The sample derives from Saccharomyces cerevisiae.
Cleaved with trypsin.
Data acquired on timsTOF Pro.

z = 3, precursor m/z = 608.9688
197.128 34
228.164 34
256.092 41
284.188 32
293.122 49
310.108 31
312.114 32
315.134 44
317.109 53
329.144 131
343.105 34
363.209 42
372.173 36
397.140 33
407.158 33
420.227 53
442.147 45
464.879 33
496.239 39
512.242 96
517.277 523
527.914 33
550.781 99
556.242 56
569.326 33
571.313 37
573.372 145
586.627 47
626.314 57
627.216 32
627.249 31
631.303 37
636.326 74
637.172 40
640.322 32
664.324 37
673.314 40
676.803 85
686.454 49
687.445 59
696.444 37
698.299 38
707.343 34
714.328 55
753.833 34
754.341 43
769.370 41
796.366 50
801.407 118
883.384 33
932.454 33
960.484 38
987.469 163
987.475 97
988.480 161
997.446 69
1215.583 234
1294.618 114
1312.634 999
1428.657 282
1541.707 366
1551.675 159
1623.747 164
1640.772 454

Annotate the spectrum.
[(420.227, "y3 +LC[+57.0215]K"), (517.277, "y4 +P"), (801.407, "y6 +FH"), (987.469, "y8 +GE"), (550.781, "y9²⁺ +L"), (1215.583, "y10 +D"), (1312.634, "y11 +P"), (714.328, "y12²⁺ +D"), (1541.707, "y13 +N"), (1640.772, "y14 +V"), (1294.618, "y11-H2O"), (1623.747, "y14-NH3"), (496.239, "b5-NH3"), (329.144, "int VND"), (988.480, "y8+i")]

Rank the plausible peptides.
AIVNDPDLGEFHPLC[+57.0215]K
How sure: confident
Alternatives: none in contention

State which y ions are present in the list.
y3, y4, y6, y8, y9, y10, y11, y12, y13 and y14.

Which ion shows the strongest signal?
Peak at m/z 1312.634, assigned y11: the last 11 residues (PDLGEFHPLCK), charge 1+.

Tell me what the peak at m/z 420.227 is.
The annotation at m/z 420.227 is y3, which stands for the last 3 residues (LCK), charge 1+.

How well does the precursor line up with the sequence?
Calculated m/z 608.9698 implies an error of -1.7 ppm.